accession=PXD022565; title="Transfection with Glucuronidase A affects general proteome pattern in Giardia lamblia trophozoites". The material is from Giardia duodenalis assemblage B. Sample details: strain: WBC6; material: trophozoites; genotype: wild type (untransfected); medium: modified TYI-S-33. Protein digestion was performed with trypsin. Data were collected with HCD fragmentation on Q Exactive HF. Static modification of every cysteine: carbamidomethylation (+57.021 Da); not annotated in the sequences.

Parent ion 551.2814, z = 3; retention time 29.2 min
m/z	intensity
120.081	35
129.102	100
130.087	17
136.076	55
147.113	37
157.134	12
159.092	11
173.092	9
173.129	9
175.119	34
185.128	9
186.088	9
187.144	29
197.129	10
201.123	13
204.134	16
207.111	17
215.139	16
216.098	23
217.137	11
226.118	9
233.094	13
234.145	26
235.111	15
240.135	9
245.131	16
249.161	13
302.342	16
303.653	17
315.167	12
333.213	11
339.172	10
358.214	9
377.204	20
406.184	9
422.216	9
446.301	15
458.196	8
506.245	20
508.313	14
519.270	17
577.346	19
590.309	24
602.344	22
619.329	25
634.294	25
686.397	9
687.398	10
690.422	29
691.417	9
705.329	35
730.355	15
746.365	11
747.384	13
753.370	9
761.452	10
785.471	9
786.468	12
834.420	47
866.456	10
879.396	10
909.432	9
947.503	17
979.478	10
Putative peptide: DPHGNIAISQIETEK
Chance of being right: 99%
Modifications: none
Elemental formula: C70H114N20O26
Precursor mass error: +0.6 ppm
Explained intensity: 36%
Bonds covered: 8 of 14
From protein: Pyrophosphate--fructose 6-phosphate 1-phosphotransferase (QR46_3734, A0A132NQE0)
Protein's organism: Giardia duodenalis
Neutral mass: 1650.822 Da
Stretches of unproven order: D1-I6, T13-E14
Interpreted peaks: 147.113 -> y1, 377.204 -> y3, 506.245 -> y4, 619.329 -> y5, 747.384 -> y6, 834.420 -> y7, 947.503 -> y8, 634.294 -> b6, 705.329 -> b7, 753.370 -> b14^2, 129.102 -> y1-H2O, 130.087 -> y1-NH3, 730.355 -> y6-NH3, 406.184 -> internal PHGN, 422.216 -> internal HGNI, 519.270 -> internal PHGNI